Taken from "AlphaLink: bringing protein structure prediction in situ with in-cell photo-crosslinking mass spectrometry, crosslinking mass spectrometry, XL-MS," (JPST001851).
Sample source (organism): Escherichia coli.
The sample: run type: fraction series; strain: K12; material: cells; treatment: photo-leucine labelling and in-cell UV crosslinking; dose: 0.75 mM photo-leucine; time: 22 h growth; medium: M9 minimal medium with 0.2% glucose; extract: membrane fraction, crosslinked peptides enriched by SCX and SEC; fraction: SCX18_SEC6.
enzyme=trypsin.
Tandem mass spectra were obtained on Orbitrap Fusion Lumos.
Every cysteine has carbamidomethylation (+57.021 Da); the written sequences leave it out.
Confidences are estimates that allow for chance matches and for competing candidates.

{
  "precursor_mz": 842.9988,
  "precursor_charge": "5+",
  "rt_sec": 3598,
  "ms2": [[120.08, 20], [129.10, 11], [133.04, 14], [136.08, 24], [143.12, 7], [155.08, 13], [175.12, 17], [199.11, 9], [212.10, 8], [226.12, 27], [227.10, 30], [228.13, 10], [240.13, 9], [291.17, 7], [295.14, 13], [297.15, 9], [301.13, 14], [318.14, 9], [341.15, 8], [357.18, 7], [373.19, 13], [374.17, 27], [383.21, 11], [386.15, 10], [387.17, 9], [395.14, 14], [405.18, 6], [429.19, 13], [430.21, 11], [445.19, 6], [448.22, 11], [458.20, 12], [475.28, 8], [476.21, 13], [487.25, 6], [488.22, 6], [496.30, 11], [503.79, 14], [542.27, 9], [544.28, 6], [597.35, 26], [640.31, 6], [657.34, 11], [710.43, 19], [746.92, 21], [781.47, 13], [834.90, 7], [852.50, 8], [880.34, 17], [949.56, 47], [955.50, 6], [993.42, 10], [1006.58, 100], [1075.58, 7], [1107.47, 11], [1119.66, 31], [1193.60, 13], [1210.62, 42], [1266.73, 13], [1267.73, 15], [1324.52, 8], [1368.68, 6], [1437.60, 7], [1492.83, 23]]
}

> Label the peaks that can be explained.
120.08 is immonium F, 133.04 is immonium C(cam), 136.08 is immonium Y, 155.08 is internal GP, 175.12 is y1, 199.11 is internal PE-CO, 212.10 is internal NP, 226.12 is internal PQ, 227.10 is internal PE, 228.13 is internal IN, 240.13 is internal PAA, 297.15 is internal GPAA, 301.13 is b2, 341.15 is internal NPE, 373.19 is internal PQF, 374.17 is internal PEF, 383.21 is y3, 386.15 is internal CPQ, 395.14 is internal CYA, 429.19 is b3, 430.21 is internal PQFG, 445.19 is internal GCIN, 475.28 is y9^2+, 487.25 is internal PEFI, 488.22 is b8-H2O^2+, 496.30 is y4, 503.79 is y10^2+, 544.28 is internal PEFIG, 597.35 is y5, 657.34 is internal PQFGLN, 710.43 is y6, 746.92 is y14^2+, 781.47 is y7, 852.50 is y8, 880.34 is b7, 949.56 is y9, 993.42 is b8, 1006.58 is y10, 1107.47 is b9, 1119.66 is y11, 1266.73 is y12, 1267.73 is y12 13C, 1324.52 is b11, 1437.60 is b12, 1492.83 is y14

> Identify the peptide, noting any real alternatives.
YHQFSGCINCGLCYAACPQFGLNPEFIGPAAITLAHR (almost certain)

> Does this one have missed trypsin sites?
Count: 0.

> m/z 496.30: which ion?
The peak at m/z 496.30 is y4: the last 4 residues (LAHR), charge 1+.

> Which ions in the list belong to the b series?
b2, b3, b7, b8, b9, b11 and b12.

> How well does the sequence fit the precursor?
+3.4 ppm, based on a calculated m/z of 842.9960.